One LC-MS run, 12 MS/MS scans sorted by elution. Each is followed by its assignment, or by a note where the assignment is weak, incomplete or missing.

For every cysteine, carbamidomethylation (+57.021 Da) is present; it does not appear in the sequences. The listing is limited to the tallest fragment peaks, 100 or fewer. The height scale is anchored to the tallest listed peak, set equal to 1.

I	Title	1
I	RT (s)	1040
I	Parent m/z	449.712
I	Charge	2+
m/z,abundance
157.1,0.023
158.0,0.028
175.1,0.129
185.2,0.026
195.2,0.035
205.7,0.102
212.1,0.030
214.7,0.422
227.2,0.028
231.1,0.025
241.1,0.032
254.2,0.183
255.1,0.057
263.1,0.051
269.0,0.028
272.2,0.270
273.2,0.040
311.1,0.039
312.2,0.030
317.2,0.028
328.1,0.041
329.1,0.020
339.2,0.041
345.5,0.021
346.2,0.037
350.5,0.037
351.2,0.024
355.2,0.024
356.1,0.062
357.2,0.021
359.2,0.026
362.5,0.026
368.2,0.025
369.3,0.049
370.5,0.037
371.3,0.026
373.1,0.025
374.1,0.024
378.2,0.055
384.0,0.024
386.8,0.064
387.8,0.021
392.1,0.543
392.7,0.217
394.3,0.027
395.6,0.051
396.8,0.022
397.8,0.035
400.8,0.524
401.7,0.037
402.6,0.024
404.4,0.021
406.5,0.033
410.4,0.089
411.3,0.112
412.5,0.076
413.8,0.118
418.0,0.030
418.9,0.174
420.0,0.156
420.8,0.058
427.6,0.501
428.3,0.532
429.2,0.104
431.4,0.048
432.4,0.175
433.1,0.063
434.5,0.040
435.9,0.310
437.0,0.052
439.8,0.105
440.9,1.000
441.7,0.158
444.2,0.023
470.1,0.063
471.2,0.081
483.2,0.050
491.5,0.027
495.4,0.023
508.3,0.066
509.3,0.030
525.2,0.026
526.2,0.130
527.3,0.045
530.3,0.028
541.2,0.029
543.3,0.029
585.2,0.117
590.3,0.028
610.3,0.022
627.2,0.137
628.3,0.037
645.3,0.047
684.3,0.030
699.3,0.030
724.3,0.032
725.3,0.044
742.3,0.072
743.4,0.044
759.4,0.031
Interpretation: VDGEEPPR (favoured)
Measured neutral mass: 897.409 Da
Fragment ions:
175.1 → y1
369.3 → y3
684.3 → y6
724.3 → b7
254.2 → y2-18 or b3-18
272.2 → y2 or b3
627.2 → y5 or b6
440.9 → parent-18^2

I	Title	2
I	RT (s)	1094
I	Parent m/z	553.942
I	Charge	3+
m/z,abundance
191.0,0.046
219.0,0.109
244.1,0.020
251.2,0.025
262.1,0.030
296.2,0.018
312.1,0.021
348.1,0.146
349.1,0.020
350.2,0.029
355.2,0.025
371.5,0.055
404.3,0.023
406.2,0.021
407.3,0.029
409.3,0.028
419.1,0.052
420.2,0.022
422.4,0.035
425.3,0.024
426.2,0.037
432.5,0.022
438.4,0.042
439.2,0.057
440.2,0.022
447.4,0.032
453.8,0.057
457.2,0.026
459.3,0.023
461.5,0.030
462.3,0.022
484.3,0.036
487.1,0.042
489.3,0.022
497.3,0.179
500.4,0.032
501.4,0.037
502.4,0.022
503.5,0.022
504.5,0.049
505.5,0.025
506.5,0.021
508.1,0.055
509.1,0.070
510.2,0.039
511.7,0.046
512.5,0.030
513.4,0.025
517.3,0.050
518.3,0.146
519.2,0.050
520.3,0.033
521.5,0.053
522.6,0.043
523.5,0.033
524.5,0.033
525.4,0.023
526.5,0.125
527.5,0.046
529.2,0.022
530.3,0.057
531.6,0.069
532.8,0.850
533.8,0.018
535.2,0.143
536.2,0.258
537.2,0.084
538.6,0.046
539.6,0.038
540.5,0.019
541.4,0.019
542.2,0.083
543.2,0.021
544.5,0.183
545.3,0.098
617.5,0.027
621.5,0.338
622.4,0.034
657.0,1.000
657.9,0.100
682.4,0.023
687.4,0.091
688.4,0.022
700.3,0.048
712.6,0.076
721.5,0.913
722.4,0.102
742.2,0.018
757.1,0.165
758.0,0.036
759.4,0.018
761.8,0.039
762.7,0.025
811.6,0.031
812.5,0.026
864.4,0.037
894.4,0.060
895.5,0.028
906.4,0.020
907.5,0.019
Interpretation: M[Oxidation]AEAEPATRPTGASVR (secure)
Theoretical neutral mass: 1658.8046 Da; Species: Mycobacterium tuberculosis; Measured neutral mass: 1658.804 Da
Fragment ions:
489.3 → y5
687.4 → y7
621.5 → y12^2
657.0 → y13^2
721.5 → y14^2
757.1 → y15^2
219.0 → b2
348.1 → b3
419.1 → b4
536.2 → b10^2
688.4 → y7+i

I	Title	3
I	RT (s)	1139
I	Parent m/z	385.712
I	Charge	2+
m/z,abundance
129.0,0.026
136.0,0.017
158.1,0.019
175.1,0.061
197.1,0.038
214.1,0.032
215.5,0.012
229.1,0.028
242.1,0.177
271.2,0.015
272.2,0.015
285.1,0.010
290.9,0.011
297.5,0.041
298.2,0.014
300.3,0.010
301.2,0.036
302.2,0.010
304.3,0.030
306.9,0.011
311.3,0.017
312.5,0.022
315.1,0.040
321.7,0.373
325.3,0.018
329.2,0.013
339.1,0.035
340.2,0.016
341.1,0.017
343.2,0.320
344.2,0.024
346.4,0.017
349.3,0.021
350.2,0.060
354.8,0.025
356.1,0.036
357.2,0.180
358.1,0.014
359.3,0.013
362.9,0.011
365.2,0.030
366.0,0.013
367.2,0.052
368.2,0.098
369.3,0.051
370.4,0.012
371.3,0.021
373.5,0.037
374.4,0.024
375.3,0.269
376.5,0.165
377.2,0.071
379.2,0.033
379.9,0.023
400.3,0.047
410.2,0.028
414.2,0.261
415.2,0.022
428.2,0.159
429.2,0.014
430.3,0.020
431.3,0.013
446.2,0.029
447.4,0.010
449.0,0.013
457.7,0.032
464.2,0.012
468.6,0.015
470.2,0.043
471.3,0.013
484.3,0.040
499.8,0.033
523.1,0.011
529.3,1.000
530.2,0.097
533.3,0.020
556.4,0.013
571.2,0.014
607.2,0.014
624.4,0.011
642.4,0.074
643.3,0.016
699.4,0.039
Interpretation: AGIDAPAR (secure)
Theoretical neutral mass: 769.4083 Da; Measured neutral mass: 769.409 Da
Fragment ions:
175.1 → y1
343.2 → y3
414.2 → y4
529.3 → y5
642.4 → y6
321.7 → y6^2
699.4 → y7
129.0 → b2
242.1 → b3
357.2 → b4
428.2 → b5
339.1 → b4-18
410.2 → b5-18
214.1 → a3
400.3 → a5
376.5 → parent-18^2
358.1 → b4+i
415.2 → y4+i
429.2 → b5+i
530.2 → y5+i
643.3 → y6+i

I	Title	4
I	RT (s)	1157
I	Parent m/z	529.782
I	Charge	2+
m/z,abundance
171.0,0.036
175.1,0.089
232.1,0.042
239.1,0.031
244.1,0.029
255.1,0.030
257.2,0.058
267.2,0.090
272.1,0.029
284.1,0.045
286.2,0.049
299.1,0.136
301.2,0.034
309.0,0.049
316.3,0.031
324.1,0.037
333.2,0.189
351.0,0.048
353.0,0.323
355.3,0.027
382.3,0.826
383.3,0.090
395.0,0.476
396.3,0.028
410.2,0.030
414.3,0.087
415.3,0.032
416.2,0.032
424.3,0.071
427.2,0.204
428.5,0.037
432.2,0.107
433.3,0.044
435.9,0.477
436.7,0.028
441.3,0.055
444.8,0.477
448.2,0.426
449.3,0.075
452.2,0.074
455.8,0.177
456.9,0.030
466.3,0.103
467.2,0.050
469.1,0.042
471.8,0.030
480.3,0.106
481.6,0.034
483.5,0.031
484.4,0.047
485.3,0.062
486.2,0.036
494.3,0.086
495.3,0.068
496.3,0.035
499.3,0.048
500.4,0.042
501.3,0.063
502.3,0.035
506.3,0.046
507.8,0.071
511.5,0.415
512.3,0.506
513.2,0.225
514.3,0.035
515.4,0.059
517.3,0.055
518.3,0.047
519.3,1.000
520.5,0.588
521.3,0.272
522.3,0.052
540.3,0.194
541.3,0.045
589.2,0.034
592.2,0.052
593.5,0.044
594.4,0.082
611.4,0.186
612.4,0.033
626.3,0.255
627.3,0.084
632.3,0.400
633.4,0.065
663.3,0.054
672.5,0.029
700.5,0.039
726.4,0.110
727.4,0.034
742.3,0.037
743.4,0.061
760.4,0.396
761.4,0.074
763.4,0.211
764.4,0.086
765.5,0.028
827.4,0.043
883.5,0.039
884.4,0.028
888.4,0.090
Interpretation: VAQQLADTGR (secure)
Theoretical neutral mass: 1057.5516 Da; Species: Mycobacterium tuberculosis; Measured neutral mass: 1057.549 Da
Fragment ions:
175.1 → y1
232.1 → y2
333.2 → y3
448.2 → y4
519.3 → y5
632.3 → y6
760.4 → y7
888.4 → y8
444.8 → y8^2
480.3 → y9^2
171.0 → b2
299.1 → b3
427.2 → b4
540.3 → b5
611.4 → b6
726.4 → b7
827.4 → b8
501.3 → y5-18
743.4 → y7-17
410.2 → b4-17
594.4 → b6-17
520.5 → parent-18^2
449.3 → y4+i
541.3 → b5+i
612.4 → b6+i
633.4 → y6+i
727.4 → b7+i
761.4 → y7+i

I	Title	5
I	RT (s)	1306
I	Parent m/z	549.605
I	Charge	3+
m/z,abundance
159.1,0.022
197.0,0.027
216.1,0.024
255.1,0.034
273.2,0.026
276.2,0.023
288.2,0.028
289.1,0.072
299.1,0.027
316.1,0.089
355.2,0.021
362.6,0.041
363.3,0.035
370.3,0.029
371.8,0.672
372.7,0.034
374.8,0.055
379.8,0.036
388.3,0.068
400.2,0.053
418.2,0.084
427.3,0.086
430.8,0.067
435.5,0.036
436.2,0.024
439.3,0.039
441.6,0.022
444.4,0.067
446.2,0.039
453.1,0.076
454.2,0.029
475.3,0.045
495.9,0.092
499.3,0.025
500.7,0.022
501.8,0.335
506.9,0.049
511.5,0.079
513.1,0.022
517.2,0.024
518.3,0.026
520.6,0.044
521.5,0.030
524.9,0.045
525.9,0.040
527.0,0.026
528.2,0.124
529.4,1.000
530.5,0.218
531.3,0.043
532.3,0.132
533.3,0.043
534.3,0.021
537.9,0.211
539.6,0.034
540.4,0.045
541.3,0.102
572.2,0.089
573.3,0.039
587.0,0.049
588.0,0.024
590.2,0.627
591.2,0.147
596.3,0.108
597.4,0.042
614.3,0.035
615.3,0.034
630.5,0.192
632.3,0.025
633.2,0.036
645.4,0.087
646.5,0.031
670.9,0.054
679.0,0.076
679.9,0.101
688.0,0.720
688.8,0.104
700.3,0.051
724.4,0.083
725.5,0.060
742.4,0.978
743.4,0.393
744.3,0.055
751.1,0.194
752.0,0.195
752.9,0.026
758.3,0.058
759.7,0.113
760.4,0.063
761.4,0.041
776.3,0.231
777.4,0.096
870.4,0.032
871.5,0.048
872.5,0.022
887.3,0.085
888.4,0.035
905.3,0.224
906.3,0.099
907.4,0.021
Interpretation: GSKDSDWEPVKEAAK (secure)
Theoretical neutral mass: 1645.7948 Da; Species: Mycobacterium tuberculosis; Measured neutral mass: 1645.793 Da
Fragment ions:
289.1 → y3
418.2 → y4
645.4 → y6
742.4 → y7
371.8 → y7^2
871.5 → y8
529.4 → y9^2
630.5 → y11^2
688.0 → y12^2
752.0 → y13^2
273.2 → b3
388.3 → b4
475.3 → b5
590.2 → b6
776.3 → b7
905.3 → b8
679.9 → b12^2
751.1 → b14^2
528.2 → y5-18
724.4 → y7-18
427.3 → y8-18^2
572.2 → b6-18
887.3 → b8-18
501.8 → b9^2 or y13^3
159.1 → W immonium
591.2 → b6+i
646.5 → y6+i
743.4 → y7+i
777.4 → b7+i
872.5 → y8+i
888.4 → b8-18+i
906.3 → b8+i

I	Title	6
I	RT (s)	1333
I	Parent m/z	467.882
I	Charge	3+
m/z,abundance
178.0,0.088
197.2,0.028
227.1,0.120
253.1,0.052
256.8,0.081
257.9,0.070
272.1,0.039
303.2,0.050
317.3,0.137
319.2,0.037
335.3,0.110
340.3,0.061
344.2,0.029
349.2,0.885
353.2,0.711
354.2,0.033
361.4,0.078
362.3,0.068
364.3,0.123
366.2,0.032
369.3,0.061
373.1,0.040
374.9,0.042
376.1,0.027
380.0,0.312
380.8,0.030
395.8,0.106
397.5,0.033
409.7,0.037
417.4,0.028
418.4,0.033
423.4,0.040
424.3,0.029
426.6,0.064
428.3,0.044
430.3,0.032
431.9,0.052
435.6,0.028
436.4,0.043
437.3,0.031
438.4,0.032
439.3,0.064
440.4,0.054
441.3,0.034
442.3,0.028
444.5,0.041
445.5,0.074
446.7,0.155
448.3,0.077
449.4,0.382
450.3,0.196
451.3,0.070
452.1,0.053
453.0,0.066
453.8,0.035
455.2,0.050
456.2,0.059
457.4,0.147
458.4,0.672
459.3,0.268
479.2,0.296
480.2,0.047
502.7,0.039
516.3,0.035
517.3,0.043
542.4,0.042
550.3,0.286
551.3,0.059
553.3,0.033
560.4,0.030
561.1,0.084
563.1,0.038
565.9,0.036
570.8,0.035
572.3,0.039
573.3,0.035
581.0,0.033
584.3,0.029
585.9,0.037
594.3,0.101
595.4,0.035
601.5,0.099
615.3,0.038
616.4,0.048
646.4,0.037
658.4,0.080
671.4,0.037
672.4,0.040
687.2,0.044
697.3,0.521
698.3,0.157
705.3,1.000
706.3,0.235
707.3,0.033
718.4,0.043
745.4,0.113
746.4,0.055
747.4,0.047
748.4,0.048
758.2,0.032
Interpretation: DHLLAM[Oxidation]PECSGR (secure)
Theoretical neutral mass: 1400.6177 Da; Species: Mycobacterium tuberculosis; Measured neutral mass: 1400.624 Da
Fragment ions:
319.2 → y3
479.2 → y4
705.3 → y6
353.2 → y6^2
253.1 → b2
366.2 → b3
550.3 → b5
697.3 → b6
349.2 → b6^2
480.2 → y4+i
551.3 → b5+i
698.3 → b6+i
706.3 → y6+i

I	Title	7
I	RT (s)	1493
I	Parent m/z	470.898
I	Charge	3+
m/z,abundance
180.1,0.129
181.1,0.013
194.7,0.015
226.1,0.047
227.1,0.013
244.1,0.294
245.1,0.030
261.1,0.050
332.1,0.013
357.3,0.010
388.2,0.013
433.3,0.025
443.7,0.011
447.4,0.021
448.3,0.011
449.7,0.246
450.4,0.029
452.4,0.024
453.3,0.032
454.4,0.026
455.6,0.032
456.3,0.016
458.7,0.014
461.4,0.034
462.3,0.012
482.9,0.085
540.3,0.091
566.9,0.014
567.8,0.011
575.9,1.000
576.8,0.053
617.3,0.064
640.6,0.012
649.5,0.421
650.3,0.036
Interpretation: IM[Oxidation]ADFNVTDGRR (probable)
Theoretical neutral mass: 1409.6721 Da; Measured neutral mass: 1409.672 Da
Fragment ions:
482.9 → y8^2
540.3 → y9^2
575.9 → y10^2
649.5 → y11^2
261.1 → b2
244.1 → b2-17

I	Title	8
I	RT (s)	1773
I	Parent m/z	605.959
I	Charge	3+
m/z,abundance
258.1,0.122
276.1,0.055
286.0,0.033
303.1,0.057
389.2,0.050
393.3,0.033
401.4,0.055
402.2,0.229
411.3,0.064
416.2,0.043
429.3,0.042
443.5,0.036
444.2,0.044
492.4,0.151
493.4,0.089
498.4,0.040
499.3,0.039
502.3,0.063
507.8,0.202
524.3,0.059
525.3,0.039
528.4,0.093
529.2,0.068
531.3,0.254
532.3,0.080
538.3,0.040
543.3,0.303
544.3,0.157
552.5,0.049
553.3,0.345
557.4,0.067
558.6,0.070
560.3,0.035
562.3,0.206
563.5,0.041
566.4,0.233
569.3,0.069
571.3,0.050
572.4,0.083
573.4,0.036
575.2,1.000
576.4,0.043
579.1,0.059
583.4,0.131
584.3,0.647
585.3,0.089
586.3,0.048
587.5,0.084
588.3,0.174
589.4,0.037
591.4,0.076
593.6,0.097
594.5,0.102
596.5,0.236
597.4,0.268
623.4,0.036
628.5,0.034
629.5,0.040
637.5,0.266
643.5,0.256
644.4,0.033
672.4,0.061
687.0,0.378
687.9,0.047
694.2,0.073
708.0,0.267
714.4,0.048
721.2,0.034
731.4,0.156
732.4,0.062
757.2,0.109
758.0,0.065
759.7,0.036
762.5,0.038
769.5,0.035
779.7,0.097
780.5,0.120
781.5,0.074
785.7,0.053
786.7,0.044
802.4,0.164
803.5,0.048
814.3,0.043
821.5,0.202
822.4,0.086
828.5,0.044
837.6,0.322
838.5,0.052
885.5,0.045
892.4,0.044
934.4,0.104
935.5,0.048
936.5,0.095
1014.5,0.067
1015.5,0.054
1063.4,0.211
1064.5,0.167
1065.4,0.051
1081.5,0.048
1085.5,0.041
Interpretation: AADWVDRAEAEAEVQR (secure)
Theoretical neutral mass: 1814.8547 Da; Species: Mycobacterium tuberculosis; Measured neutral mass: 1814.855 Da
Fragment ions:
303.1 → y2
402.2 → y3
531.3 → y4
731.4 → y6
802.4 → y7
637.5 → y11^2
687.0 → y12^2
837.6 → y14^2
258.1 → b3
444.2 → b4
814.3 → b7
885.5 → b8
1014.5 → b9
507.8 → b9^2
1085.5 → b10
643.5 → b12^2
708.0 → b13^2
821.5 → b15^2
584.3 → y5-18
714.4 → y6-17
543.3 → b10^2 or b5
532.3 → y4+i
732.4 → y6+i
803.5 → y7+i
1015.5 → b9+i

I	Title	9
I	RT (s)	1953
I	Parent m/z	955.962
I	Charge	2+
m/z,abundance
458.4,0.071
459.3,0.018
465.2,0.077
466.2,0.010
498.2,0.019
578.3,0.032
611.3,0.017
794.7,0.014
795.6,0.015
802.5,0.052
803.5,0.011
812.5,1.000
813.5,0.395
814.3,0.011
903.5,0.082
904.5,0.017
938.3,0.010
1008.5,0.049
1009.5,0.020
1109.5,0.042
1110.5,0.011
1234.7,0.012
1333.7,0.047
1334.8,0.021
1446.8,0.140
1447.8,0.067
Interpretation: RTGSGETITPSFVLPM[Oxidation]DS (probable)
Theoretical neutral mass: 1909.9091 Da; Species: Mycobacterium tuberculosis; Measured neutral mass: 1909.909 Da
Fragment ions:
465.2 → y4
578.3 → y5
1008.5 → y9
1109.5 → y10
802.5 → b8
903.5 → b9
1234.7 → b12
1333.7 → b13
1446.8 → b14
466.2 → y4+i
803.5 → b8+i
904.5 → b9+i
1009.5 → y9+i
1110.5 → y10+i
1334.8 → b13+i
1447.8 → b14+i

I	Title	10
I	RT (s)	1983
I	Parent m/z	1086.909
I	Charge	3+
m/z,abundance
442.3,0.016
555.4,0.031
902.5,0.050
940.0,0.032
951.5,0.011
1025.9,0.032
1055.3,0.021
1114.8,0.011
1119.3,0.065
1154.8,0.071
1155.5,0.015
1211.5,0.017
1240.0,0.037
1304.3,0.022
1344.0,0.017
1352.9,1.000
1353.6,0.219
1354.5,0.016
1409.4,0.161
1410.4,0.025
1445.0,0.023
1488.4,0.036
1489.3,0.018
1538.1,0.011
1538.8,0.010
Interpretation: AIVSALPEGIAAGDYTTAAEDKPALVVTQSTAK (probable)
Theoretical neutral mass: 3257.7031 Da; Measured neutral mass: 3257.705 Da
Fragment ions:
1055.3 → y20^2
1119.3 → y22^2
1154.8 → y23^2
1240.0 → y25^2
1352.9 → y27^2
902.5 → y27^3
1409.4 → y28^2
940.0 → y28^3
1445.0 → y29^2
1488.4 → y30^2
1025.9 → y31^3
442.3 → b5
555.4 → b6
951.5 → b10

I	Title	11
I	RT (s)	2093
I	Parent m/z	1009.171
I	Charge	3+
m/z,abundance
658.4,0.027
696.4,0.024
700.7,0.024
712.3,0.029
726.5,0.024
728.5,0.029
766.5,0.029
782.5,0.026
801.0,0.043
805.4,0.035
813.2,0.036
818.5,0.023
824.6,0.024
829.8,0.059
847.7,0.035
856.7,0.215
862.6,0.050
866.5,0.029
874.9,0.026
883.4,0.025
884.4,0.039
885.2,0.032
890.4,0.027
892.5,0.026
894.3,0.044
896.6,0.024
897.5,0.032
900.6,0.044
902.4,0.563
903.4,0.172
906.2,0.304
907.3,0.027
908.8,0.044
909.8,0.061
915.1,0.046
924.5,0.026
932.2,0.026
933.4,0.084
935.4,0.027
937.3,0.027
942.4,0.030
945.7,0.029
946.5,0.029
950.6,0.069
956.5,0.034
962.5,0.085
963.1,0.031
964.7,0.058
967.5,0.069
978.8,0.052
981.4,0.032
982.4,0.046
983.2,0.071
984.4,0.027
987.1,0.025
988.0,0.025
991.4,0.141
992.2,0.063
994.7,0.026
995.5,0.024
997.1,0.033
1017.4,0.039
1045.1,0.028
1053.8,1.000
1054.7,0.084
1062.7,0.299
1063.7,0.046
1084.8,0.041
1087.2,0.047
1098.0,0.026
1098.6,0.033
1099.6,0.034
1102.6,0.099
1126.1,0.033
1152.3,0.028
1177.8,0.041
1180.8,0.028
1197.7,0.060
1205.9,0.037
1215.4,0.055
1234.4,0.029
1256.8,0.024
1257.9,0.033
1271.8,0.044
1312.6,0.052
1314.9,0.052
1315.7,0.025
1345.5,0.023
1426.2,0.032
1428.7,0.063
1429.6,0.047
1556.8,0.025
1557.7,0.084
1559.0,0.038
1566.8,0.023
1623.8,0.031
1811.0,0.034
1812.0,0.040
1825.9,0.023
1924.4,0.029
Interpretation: VNGLGVSGSEVVVDGDNLVITVPGNDGSEAR (probable)
Theoretical neutral mass: 3024.5000 Da; Species: Mycobacterium tuberculosis; Measured neutral mass: 3024.491 Da
Fragment ions:
805.4 → y8
902.4 → y9
1102.6 → y11
915.1 → y18^2
964.7 → y19^2
1098.6 → b12
856.7 → b18^2
1811.0 → b19
906.2 → b19^2
962.5 → b20^2
1062.7 → b22^2
1053.8 → b22-18^2
903.4 → y9+i
1812.0 → b19+i

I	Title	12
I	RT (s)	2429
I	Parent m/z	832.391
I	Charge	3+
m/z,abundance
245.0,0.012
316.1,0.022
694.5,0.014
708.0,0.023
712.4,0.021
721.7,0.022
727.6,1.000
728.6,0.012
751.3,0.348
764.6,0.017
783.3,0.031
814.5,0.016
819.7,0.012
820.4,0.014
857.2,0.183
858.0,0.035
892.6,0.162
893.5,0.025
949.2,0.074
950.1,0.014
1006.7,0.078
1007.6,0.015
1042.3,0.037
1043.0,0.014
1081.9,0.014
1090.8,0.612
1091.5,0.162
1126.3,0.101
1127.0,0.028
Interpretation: DEAPADLAGQLWDLSGWTEAGHR (probable)
Theoretical neutral mass: 2494.1513 Da; Measured neutral mass: 2494.151 Da
Fragment ions:
708.0 → y12^2
857.2 → y15^2
892.6 → y16^2
949.2 → y17^2
1006.7 → y18^2
1042.3 → y19^2
1090.8 → y20^2
727.6 → y20^3
1126.3 → y21^2
751.3 → y21^3
316.1 → b3
712.4 → b7
783.3 → b8

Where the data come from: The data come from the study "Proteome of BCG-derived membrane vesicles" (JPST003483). The sample comes from Mycobacterium tuberculosis variant bovis BCG. The proteomes of membrane vesicles (extracellular vesicles) from Mycobacterium bovis BCG were compared between two culture conditions: static culture in Sauton's medium, used for vaccine production, and planktonic culture in Mueller-Hinton II broth. Two samples came from each condition. Sample conditions: strain: BCG; material: membrane vesicles; extract: SDS-PAGE in-gel tryptic digest. Protease for the digest: trypsin. Instrument | LTQ Orbitrap Velos Pro. Low-resolution MS/MS; allow 0.5 m/z on fragment masses.